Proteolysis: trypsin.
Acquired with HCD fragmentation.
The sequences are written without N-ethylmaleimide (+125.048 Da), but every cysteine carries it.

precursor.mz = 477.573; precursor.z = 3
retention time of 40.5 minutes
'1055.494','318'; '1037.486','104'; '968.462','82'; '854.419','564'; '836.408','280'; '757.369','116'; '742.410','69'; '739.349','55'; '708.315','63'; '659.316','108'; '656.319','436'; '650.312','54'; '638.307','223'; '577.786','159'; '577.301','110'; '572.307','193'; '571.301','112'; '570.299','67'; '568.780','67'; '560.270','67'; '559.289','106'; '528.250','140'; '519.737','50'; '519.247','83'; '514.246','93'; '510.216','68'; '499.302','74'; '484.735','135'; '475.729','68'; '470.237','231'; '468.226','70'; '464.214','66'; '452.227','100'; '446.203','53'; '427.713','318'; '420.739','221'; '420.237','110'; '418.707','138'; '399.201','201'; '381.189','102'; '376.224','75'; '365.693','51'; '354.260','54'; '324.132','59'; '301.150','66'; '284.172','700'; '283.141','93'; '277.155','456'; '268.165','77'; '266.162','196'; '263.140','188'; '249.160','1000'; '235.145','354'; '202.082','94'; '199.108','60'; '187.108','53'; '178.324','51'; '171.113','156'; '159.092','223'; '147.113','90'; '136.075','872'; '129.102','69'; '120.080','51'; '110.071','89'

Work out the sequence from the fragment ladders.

Converting the precursor at m/z 477.573 (3+) to neutral mass gives 1429.697 Da.

y series, C-terminal residue first, counted from water plus a proton (19.018):
y1 147.113: +128.095 = K
y2 284.172: +137.059 = H
y3 399.201: +115.029 = a gap consistent with D
y4 470.237: +71.036 = A
y5 656.319: +186.082 = W
y6 757.369: +101.050 = T
y7 854.419: +97.050 = P
y8 968.462: +114.043 = N
y9 1055.494: +87.032 = S
Spacing between the final y ion and MH+: 375.21 = residues left unassigned

b-ion series, N-terminus onward, starting at 1.007 (a proton):
b2 277.155: +276.148 = tentatively L/I + Y, order unknown
b3 376.224: +99.069 = V
b5 577.301: +201.077 = tentatively N + S, order unknown

Combined: <276.148>VSNPTWA<115.029>HK. These steps give only the mass of each gap.

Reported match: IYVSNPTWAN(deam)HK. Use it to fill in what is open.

276.148: IY, 276.147 by calculation
115.029: N(deam), 115.027 by calculation
Peptide mass: 1429.699 Da (calculated).

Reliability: almost certain, 99%
Ions assigned:
mz,ion
110.071,imm H
129.102,y1-H2O+
136.075,imm Y
147.113,y1+
159.092,imm W
171.113,int PT-CO
187.108,int VS
199.108,int PT
202.082,int SN
235.145,int YV-CO
249.160,a2+
263.140,int YV
266.162,y2-H2O+
277.155,b2+
283.141,int VSN-H2O
284.172,y2+
301.150,int VSN
324.132,int AN(deam)H
376.224,b3+
381.189,y3-H2O+
399.201,y3+
418.707,y7-H2O++
427.713,y7++
452.227,y4-H2O+
464.214,int YVSN
470.237,y4+
475.729,y8-H2O++
484.735,y8++
519.247,y9-H2O++
519.737,y9-NH3++
528.250,y9++
559.289,b5-H2O+
560.270,b5-NH3+
568.780,y10-H2O++
577.301,b5+
577.786,y10++
650.312,y11-H2O++
656.319,y5+
659.316,y11++
708.315,int PTWAN(deam)H
739.349,y6-H2O+
757.369,y6+
836.408,y7-H2O+
854.419,y7+
968.462,y8+
1037.486,y9-H2O+
1055.494,y9+